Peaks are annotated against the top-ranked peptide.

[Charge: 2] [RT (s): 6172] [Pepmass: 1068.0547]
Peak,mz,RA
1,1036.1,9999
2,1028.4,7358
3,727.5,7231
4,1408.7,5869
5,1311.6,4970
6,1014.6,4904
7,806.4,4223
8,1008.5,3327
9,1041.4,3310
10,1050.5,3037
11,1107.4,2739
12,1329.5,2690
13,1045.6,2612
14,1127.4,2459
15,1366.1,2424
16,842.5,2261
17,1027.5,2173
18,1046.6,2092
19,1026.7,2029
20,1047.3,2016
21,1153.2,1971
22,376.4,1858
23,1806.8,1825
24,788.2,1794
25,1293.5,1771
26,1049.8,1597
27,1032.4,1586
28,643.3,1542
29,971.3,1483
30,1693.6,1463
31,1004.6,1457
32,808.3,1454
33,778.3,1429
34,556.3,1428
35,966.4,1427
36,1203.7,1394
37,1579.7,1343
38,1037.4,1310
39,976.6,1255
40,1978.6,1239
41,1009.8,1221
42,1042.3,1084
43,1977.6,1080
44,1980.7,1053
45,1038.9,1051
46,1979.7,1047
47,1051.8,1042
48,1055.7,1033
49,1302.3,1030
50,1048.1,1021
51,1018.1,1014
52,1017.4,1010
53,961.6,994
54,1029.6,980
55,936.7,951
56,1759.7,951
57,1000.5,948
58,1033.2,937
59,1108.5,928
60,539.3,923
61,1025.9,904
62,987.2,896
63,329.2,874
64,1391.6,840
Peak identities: 1028.4 [y7] | 727.5 [y4] | 1408.7 [b10] | 806.4 [b5] | 1008.5 [b6] | 1107.4 [b7] | 1329.5 [y9] | 1127.4 [y8] | 842.5 [y5] | 376.4 [y1] | 1806.8 [y13] | 788.2 [b5-H2O] | 1293.5 [b9] | 643.3 [b4] | 971.3 [y6] | 1693.6 [y12] | 778.3 [a5] | 556.3 [b3] | 1579.7 [y11] | 1029.6 [y7 isotope] | 1759.7 [b13] | 1108.5 [b7 isotope] | 539.3 [y2 or b3-NH3] | 329.2 [b1] | 1391.6 [b10-NH3]
Top hit: [TMT6plex]-VLNSYW[Oxidation]VGEDSTYK[TMT6plex]
Confidence in the match: 90%
Modified residues: a TMT 6/10/11-plex tag on the N-terminus, oxidation on W6 and a TMT 6/10/11-plex tag on K14; Elemental formula: C92[13C]8H149N19[15N]2O30; Calculated monoisotopic mass: 2134.0988 Da; Precursor mass error: -1.9 ppm; Cleavages seen: 11 of 13; From protein: Large ribosomal subunit protein eL15 (Rpl15, Q9CZM2); Protein positions: 115-128; Measured neutral mass: 2134.095 Da; Order not shown by the fragments: S11-Y13

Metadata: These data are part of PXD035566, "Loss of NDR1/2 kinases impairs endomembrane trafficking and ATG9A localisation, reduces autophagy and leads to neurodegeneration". The biological material was derived from Mus musculus. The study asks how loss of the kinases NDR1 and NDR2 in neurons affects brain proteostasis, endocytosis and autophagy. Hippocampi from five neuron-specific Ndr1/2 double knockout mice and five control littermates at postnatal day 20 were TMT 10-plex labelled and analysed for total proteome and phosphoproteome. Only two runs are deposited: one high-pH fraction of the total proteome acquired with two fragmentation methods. Sample conditions: strain: C57BL/6J background; material: hippocampus; time: postnatal day 20; extract: total proteome (phospho-enrichment flow-through), high-pH reversed-phase fraction; tmt mix: 5 control and 5 Ndr1/2 double knockout hippocampi; fraction: high-pH fraction 4. Proteins were digested with trypsin. Acquisition: CID on Orbitrap Eclipse. Low-resolution MS/MS; allow 0.5 m/z on fragment masses.